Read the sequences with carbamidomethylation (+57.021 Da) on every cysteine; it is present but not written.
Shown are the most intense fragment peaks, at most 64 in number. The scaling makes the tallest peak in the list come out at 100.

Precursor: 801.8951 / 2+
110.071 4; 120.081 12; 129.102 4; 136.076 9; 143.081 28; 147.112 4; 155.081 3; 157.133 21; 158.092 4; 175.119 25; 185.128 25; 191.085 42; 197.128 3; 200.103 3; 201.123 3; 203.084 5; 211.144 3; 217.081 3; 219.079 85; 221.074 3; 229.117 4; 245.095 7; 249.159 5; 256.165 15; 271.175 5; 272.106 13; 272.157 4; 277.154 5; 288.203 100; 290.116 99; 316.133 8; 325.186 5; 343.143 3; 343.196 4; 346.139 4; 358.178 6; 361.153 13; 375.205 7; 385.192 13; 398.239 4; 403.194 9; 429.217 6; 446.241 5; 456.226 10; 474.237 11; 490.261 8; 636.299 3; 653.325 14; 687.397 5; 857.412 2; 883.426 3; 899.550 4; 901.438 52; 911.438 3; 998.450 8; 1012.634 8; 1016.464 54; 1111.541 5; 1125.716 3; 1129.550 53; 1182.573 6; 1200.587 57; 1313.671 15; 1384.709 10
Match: SMALALDTFYSDLR
Certainty: high, 99%
Mass error: -0.2 ppm
Intensity explained: 82%
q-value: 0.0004
Precursor neutral mass: 1601.776 Da
Explained peaks:
110.071 4 "?"; 120.081 12 "immonium F"; 129.102 4 "?"; 136.076 9 "immonium Y"; 143.081 28 "?"; 147.112 4 "?"; 155.081 3 "?"; 157.133 21 "internal AL-CO"; 158.092 4 "y1-NH3"; 175.119 25 "y1"; 185.128 25 "internal AL"; 191.085 42 "a2"; 197.128 3 "?"; 200.103 3 "?"; 201.123 3 "internal LD-CO"; 203.084 5 "internal MA"; 211.144 3 "?"; 217.081 3 "internal DT"; 219.079 85 "b2"; 221.074 3 "?"; 229.117 4 "internal LD"; 245.095 7 "?"; 249.159 5 "?"; 256.165 15 "internal ALA"; 271.175 5 "y2-NH3"; 272.106 13 "b3-H2O"; 272.157 4 "?"; 277.154 5 "?"; 288.203 100 "y2"; 290.116 99 "b3"; 316.133 8 "?"; 325.186 5 "?"; 343.143 3 "?"; 343.196 4 "?"; 346.139 4 "?"; 358.178 6 "?"; 361.153 13 "?"; 375.205 7 "?"; 385.192 13 "b4-H2O"; 398.239 4 "?"; 403.194 9 "?"; 429.217 6 "?"; 446.241 5 "a5"; 456.226 10 "b5-H2O"; 474.237 11 "b5"; 490.261 8 "y4"; 636.299 3 "y5-NH3"; 653.325 14 "y5"; 687.397 5 "?"; 857.412 2 "?"; 883.426 3 "y7-H2O"; 899.550 4 "?"; 901.438 52 "y7"; 911.438 3 "?"; 998.450 8 "y8-H2O"; 1012.634 8 "?"; 1016.464 54 "y8"; 1111.541 5 "y9-H2O"; 1125.716 3 "?"; 1129.550 53 "y9"; 1182.573 6 "?"; 1200.587 57 "y10"; 1313.671 15 "y11"; 1384.709 10 "y12"

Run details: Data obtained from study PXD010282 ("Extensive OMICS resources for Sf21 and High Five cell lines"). Organisms in this study: Spodoptera frugiperda and Trichoplusia ni. Recorded for this sample: strain: Sf21; material: cells; extract: tryptic peptides, high pH reversed-phase prefractionated; method: MaxQuant Andromeda peak list, HCD FTMS. The sample was digested using trypsin. The software merged each recognised isotope cluster into one peak at charge 1.